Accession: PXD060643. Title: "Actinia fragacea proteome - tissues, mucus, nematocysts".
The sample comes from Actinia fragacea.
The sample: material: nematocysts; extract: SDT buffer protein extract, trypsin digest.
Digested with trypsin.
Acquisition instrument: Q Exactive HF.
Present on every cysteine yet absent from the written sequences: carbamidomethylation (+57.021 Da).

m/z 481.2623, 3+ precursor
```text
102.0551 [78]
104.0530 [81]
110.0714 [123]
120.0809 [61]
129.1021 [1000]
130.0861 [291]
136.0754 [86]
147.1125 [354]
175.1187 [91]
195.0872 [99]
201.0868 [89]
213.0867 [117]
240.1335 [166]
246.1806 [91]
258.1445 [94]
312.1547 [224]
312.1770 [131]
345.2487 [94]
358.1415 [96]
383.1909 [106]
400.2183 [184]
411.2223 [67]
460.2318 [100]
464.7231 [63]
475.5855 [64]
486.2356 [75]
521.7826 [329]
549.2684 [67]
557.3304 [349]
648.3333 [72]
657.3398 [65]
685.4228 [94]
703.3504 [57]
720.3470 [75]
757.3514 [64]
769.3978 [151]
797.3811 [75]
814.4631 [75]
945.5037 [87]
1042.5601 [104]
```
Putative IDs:
  KEAAPMEKPDVVK, very high
Modified residues: none
Precursor mass error: +0.3 ppm
Cleavages seen: 10 of 12
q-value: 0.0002
Measured neutral mass: 1440.765 Da
What each peak is:
| m/z | ion |
|---|---|
| 102.0551 | immonium E |
| 104.0530 | immonium M |
| 129.1021 | y1-H2O |
| 130.0861 | y1-NH3 |
| 147.1125 | y1 |
| 201.0868 | internal EA |
| 213.0867 | internal PD |
| 240.1335 | b2-H2O |
| 246.1806 | y2 |
| 258.1445 | b2 |
| 312.1547 | b3-NH3 |
| 345.2487 | y3 |
| 358.1415 | internal PME |
| 383.1909 | b4-NH3 |
| 400.2183 | b4 |
| 411.2223 | internal PDVV |
| 475.5855 | parent-NH3^3+ |
| 486.2356 | internal PMEK |
| 521.7826 | y9^2+ |
| 549.2684 | b10^2+ |
| 557.3304 | y5 |
| 648.3333 | b12^2+ |
| 657.3398 | y12^2+ |
| 685.4228 | y6 |
| 757.3514 | b7 |
| 814.4631 | y7 |
| 945.5037 | y8 |
| 1042.5601 | y9 |